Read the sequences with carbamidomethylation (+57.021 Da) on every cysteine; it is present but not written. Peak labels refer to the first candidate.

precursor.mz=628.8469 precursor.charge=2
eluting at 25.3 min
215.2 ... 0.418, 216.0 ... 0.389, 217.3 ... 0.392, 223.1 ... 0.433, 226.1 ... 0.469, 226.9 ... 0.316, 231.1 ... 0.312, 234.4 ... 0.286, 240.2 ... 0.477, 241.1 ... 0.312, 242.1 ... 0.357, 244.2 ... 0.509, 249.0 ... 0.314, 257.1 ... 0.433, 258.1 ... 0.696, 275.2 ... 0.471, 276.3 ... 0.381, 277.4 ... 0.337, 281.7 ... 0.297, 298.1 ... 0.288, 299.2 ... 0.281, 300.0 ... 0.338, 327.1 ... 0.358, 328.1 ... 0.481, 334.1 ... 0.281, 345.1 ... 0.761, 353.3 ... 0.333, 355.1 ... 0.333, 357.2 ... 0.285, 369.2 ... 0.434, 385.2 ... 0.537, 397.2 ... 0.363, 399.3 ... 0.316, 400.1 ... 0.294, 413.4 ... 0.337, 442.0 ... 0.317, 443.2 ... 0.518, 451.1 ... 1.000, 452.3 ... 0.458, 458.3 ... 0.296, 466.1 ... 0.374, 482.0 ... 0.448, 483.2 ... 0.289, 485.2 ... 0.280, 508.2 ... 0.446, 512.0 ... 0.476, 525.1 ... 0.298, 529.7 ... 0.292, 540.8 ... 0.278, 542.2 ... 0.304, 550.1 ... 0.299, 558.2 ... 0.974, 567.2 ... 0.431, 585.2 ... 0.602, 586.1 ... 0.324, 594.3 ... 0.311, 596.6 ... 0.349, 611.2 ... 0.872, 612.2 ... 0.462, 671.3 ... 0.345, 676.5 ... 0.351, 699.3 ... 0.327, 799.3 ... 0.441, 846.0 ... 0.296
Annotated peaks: 275.2 = y2, 558.2 = y5, 671.3 = y6, 799.3 = y7, 345.1 = b3, 458.3 = b4, 699.3 = b6, 257.1 = y2-H2O
Likeliest peptide: TDQLKLPADQK
Reliability: 99%
Mods: none
Formula: C54H93N15O19
Calculated monoisotopic mass: 1255.6772 Da
Mass error: +1.6 ppm
Bonds covered: 5 of 10
Organism: Bacillus subtilis
Order not fixed by the main ion series: T1-Q3, P7-D9, Q10-K11

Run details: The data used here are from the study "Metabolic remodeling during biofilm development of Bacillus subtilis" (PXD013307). The origin of the sample is Bacillus subtilis subsp. subtilis NCIB 3610 = ATCC 6051 = DSM 10. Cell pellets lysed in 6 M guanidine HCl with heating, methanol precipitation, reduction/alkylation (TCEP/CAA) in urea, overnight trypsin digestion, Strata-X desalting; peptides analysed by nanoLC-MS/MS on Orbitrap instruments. Recorded for this sample: strain: NCIB 3610; material: pellicle biofilm cells; time: 32 h. The digest was prepared with trypsin. Fragmentation was done with HCD. Fragments were measured at unit resolution, so match them within 0.5 m/z.